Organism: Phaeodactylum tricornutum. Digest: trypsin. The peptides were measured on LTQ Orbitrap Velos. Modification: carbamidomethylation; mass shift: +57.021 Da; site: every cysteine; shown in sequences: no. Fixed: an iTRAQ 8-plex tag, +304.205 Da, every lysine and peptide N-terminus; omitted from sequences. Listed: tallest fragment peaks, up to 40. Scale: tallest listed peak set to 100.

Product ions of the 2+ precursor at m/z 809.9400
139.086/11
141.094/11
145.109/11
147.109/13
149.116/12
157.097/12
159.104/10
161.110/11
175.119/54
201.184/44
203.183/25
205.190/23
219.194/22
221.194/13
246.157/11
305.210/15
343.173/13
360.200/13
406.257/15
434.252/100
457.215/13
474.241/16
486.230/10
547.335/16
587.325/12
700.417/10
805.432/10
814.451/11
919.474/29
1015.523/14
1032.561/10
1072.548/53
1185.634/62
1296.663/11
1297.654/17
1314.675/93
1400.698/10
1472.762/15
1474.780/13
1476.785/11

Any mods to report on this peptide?
The answer is yes: deamidation on Q1.

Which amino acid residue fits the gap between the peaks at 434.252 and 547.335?
It works out to 113.083, which fits leucine or isoleucine (L/I) (residue mass 113.084).

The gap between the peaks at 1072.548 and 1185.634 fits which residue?
The gap is 113.086, which matches leucine or isoleucine (L/I), residue mass 113.084.

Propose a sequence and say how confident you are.
Q(+0.98)LGSNNLLNNAR
Certainty: confident

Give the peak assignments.
175.119 is y1, 246.157 is y2, 305.210 is intact tag, 343.173 is y3-NH3, 360.200 is y3, 406.257 is a1, 434.252 is b1, 457.215 is y4-NH3, 474.241 is y4, 547.335 is b2, 587.325 is y5, 700.417 is y6, 805.432 is b5, 814.451 is y7, 919.474 is b6, 1015.523 is y9, 1032.561 is b7, 1072.548 is y10, 1185.634 is y11

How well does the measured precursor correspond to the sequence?
theoretical_mz=809.9443; error=-5.4 ppm.

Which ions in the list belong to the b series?
b1, b2, b5, b6 and b7.